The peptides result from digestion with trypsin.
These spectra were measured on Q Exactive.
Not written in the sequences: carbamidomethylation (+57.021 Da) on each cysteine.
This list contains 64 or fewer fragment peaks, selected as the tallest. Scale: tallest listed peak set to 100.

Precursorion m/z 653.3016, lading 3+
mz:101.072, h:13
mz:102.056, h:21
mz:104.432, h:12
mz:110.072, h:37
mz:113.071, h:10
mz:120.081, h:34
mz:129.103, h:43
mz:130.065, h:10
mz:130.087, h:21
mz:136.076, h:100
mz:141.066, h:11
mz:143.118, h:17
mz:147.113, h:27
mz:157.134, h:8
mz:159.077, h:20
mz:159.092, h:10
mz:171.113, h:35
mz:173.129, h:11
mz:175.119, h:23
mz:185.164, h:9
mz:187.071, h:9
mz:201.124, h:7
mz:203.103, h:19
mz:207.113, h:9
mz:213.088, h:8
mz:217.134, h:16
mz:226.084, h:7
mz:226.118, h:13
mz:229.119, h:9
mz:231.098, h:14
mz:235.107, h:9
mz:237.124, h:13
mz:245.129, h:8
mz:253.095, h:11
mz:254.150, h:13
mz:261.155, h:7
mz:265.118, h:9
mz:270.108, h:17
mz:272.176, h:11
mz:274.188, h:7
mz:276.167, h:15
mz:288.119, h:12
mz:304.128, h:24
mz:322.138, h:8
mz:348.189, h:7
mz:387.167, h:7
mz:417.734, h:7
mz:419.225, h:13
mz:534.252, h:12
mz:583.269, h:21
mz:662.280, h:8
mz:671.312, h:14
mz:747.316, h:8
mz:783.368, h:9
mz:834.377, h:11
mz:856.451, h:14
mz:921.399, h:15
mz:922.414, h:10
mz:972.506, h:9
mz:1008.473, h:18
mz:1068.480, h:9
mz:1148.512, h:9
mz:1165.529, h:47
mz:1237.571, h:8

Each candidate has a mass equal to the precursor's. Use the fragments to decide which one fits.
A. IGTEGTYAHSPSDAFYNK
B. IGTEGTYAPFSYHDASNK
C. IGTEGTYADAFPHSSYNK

IGTEGTYAPFSYHDASNK, option B. b and y ions that find a matching peak: 5 for A, 12 for B and 5 for C.

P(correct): 99%
Fragment annotation: 102.056 imm(E), 110.072 imm(H), 120.081 imm(F), 129.103 y1-H2O, 130.087 y1-NH3, 136.076 imm(Y), 141.066 int(GT-H2O), 143.118 a2, 147.113 y1, 159.077 int(GT), 171.113 b2, 187.071 int(EG), 203.103 int(TE-CO), 207.113 int(YA-CO), 213.088 int(TE-H2O), 217.134 int(PF-CO), 231.098 int(TE), 235.107 int(YA), 237.124 int(TY-CO), 245.129 int(PF), 253.095 int(HD), 254.150 b3-H2O, 261.155 y2, 265.118 int(TY), 270.108 int(GTE-H2O), 288.119 int(GTE), 304.128 int(GTY-H2O), 322.138 int(GTY), 348.189 y3, 419.225 y4, 534.252 y5, 583.269 y10++, 671.312 y6, 834.377 y7, 921.399 y8, 1068.480 y9, 1148.512 y10-NH3, 1165.529 y10